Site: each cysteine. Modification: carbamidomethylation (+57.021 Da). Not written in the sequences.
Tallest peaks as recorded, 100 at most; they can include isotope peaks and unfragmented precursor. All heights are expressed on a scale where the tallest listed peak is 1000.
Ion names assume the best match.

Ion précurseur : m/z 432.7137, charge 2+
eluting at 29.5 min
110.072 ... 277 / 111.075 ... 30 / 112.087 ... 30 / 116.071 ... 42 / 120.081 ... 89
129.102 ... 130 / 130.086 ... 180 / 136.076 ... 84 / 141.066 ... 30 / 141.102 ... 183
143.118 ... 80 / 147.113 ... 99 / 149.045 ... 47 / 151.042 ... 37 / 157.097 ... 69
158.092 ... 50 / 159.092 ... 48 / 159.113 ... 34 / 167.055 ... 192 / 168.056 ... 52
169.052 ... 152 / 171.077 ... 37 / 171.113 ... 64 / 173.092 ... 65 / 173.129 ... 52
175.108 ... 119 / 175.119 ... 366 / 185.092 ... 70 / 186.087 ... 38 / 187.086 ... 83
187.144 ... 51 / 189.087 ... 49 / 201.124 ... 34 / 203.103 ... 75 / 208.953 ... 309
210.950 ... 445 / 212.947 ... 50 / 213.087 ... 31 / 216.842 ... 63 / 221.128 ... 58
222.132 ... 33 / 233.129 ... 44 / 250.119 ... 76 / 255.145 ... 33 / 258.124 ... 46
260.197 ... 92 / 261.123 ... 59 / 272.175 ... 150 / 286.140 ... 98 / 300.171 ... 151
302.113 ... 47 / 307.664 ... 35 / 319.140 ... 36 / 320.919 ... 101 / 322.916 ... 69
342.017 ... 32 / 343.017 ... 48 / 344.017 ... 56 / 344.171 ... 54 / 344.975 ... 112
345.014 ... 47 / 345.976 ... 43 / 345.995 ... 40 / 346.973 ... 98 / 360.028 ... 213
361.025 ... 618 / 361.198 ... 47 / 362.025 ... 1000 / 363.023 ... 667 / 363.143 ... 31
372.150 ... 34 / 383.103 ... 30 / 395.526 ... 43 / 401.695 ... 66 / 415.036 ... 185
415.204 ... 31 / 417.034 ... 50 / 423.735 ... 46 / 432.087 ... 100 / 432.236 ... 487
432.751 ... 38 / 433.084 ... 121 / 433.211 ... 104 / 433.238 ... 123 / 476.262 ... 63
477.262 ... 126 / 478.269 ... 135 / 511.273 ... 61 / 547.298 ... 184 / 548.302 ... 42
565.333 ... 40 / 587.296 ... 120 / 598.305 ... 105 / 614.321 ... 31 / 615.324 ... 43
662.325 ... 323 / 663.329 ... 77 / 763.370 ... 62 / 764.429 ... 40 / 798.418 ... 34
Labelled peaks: 175.119 is y1, 361.198 is y2, 547.298 is y4, 662.325 is y5, 763.370 is y6, 203.103 is b2, 158.092 is y1-NH3, 344.171 is y2-NH3, 185.092 is b2-H2O, 175.108 is a2, 112.087 is imm(R-NH3), 159.092 is imm(W), 548.302 is y4 isotope, 663.329 is y5 isotope
Matches:
1) TTDSVWR, 85%
2) something unlisted, 15%
Chemical formula: C37H57N11O13 | Calculated monoisotopic mass: 863.4137 Da | Cleavages seen: 5 of 6 | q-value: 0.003 | From protein: DUF1348-domain-containing protein (A0A0F7SMA7) | Order taken from the database: S4-V5

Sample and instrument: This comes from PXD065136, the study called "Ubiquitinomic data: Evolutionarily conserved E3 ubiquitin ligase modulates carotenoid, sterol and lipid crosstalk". Taxonomy: Phaffia rhodozyma. Experimental condition: strain: CBS 6938; material: cells; time: 12 h culture; extract: K-ε-GG ubiquitin remnant peptide enrichment. The peptides come from proteins digested with trypsin. MS/MS on Q Exactive HF-X, fragmentation by HCD.